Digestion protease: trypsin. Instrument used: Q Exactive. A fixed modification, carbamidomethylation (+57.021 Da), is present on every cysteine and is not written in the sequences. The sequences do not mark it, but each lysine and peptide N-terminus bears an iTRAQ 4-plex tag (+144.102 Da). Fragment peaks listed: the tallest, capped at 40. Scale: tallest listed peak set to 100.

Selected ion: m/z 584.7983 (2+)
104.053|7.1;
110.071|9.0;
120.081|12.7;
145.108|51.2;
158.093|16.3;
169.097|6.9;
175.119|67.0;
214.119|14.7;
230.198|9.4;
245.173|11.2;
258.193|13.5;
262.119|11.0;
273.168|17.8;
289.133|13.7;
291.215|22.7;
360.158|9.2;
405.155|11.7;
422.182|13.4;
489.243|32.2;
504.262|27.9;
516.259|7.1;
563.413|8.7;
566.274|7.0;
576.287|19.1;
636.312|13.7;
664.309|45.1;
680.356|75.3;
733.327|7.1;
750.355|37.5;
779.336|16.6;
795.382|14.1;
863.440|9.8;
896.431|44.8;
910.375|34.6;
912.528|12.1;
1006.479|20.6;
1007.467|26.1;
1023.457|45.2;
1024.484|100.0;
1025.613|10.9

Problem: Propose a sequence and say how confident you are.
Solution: {"QTDFNLMR": 0.99}

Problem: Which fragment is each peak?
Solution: imm. M at 104.053, imm. F at 120.081, intact tag at 145.108, y1-NH3 at 158.093, y1 at 175.119, a1 at 245.173, internal-FN at 262.119, b1 at 273.168, y2-NH3 at 289.133, b3 at 489.243, y4-NH3 at 516.259, parent-NH3^2+ at 576.287, b4 at 636.312, y5 at 680.356, b5-NH3 at 733.327, b5 at 750.355, y6 at 795.382, b6 at 863.440, y7 at 896.431

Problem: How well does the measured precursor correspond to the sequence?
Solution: The mass error is -0.7 ppm, as the calculated m/z is 584.7987.

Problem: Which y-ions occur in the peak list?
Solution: y1, y5, y6 and y7.